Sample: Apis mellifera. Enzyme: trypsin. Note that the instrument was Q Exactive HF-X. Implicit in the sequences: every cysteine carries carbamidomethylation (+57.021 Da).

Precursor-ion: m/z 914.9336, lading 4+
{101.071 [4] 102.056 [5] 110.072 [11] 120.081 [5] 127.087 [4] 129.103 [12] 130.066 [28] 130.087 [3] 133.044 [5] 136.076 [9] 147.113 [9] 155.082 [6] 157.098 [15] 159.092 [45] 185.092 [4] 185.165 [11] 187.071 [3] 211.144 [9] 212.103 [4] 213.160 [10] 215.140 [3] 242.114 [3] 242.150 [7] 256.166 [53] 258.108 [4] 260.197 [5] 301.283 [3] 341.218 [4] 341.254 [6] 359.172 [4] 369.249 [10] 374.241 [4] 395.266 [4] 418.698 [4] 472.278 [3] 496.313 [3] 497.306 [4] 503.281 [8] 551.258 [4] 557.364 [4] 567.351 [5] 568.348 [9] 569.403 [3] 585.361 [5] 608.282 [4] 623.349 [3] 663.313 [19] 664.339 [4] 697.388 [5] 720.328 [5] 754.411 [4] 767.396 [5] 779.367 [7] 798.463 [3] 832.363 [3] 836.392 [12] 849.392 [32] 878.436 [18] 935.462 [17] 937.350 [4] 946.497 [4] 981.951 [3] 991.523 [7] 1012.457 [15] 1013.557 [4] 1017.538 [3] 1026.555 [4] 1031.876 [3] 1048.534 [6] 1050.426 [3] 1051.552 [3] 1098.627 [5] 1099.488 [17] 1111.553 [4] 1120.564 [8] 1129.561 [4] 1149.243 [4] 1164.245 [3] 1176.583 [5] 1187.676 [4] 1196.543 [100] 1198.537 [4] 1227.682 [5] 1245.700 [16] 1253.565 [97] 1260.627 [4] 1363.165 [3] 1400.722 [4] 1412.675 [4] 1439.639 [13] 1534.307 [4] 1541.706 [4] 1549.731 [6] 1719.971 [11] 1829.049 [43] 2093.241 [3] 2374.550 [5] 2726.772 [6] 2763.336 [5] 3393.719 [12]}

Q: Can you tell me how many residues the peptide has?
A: 32 residues.

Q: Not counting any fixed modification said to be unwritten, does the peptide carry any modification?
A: No modification to report.

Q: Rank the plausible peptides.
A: GVVIQAEGPADLHLLGEQECTWGPSYWCENIK
Estimated confidence: 0.99

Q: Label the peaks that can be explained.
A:
101.071  Imm-Q
102.056  Imm-E
110.072  Imm-H
127.087  internal-GP-CO
129.103  a2
130.087  y1-NH3
133.044  Imm-C(cam)
136.076  Imm-Y
147.113  y1
155.082  internal-GP
157.098  b2
159.092  Imm-W
185.092  internal-PS
185.165  internal-VI-CO
187.071  internal-EG
213.160  internal-VI
242.114  internal-GPS
242.150  internal-IQ
256.166  b3
258.108  internal-EQ
260.197  y2
341.218  internal-VIQ
341.254  a4
369.249  b4
374.241  y3
497.306  b5
503.281  y4
568.348  b6
663.313  y5
697.388  b7
720.328  y11^2
754.411  b8
832.363  y6-NH3
849.392  y6
1012.457  y7
1099.488  y8
1196.543  y9
1253.565  y10
1439.639  y11

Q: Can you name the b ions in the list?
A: b2, b3, b4, b5, b6, b7 and b8.

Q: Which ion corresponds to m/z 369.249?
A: The peak at m/z 369.249 comes from b4, that is, the first 4 residues (GVVI), charge 1+.

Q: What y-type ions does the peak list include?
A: y1, y2, y3, y4, y5, y6, y7, y8, y9, y10 and y11.

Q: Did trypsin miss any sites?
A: No.